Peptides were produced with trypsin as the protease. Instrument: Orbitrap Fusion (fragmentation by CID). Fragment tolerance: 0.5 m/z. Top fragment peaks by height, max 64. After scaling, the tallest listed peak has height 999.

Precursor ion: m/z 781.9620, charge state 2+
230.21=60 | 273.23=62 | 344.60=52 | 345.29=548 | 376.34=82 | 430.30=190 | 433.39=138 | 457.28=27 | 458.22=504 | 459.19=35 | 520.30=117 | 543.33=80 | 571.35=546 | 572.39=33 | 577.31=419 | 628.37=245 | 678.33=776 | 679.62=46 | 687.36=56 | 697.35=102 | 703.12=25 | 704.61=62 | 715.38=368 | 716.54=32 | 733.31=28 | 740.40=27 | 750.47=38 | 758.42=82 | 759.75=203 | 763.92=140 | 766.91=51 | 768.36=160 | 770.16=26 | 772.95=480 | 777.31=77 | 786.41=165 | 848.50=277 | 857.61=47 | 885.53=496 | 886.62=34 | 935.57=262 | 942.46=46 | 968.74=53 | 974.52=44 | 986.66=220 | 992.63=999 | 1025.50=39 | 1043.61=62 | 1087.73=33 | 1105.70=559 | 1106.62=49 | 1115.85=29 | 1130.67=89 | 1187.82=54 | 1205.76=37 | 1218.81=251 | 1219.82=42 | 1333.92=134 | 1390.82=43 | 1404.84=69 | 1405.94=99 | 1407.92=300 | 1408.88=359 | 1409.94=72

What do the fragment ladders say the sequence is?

The precursor, m/z 781.9620 with charge state 2+, has neutral mass 1561.909 Da.

The y ladder begins at 19.018 (water plus a proton) and is read from the C-terminus:
y1 376.34: +357.32 = K(+229.16)
y2 433.39: +57.05 = G
y3 520.30: +86.91 = S
y4 577.31: +57.01 = G
y5 678.33: +101.02 = T
y7 848.50: +170.17 = a gap, perhaps A + V, or G + L/I
y8 935.57: +87.07 = S
y9 992.63: +57.06 = G
y10 1105.70: +113.07 = L/I
y11 1218.81: +113.11 = L/I
From the final y ion to the full peptide (MH+): 344.11 = D with the terminal +229.16

b ions, from the N-terminus, starting at a proton (1.007):
b1 345.29: +344.28 = D with the terminal +229.16
b2 458.22: +112.93 = L/I
b3 571.35: +113.13 = L/I
b4 628.37: +57.02 = G
b5 715.38: +87.01 = S
b6 786.41: +71.03 = A
b7 885.53: +99.12 = V
b8 986.66: +101.13 = T
b9 1043.61: +56.95 = G
b10 1130.67: +87.06 = S
Going from the last b ion to the whole peptide (MH+ minus water): 414.24 = a gap, perhaps G + K(+229.16)

This spectrum was matched to [TMT6plex]-DILGSAVTGSGK[TMT6plex], which has a computed mass of 1561.908 Da. The ladders do not distinguish L from I.

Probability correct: 0.99
Ion assignments: {"376.34": "y1", "433.39": "y2", "520.30": "y3", "577.31": "y4", "678.33": "y5", "848.50": "y7", "935.57": "y8", "992.63": "y9", "1105.70": "y10", "1218.81": "y11", "345.29": "b1", "458.22": "b2", "571.35": "b3", "628.37": "b4", "715.38": "b5", "786.41": "b6", "885.53": "b7", "986.66": "b8", "1043.61": "b9", "1130.67": "b10", "974.52": "y9-H2O", "1087.73": "y10-H2O", "697.35": "b5-H2O", "768.36": "b6-H2O", "1025.50": "b9-H2O", "430.30": "a2", "543.33": "a3", "687.36": "a5", "758.42": "a6", "857.61": "a7", "772.95": "precursor-H2O^2+", "459.19": "b2 M+1", "572.39": "b3 M+1", "716.54": "b5 M+1", "886.62": "b7 M+1", "1106.62": "y10 M+1", "1219.82": "y11 M+1"}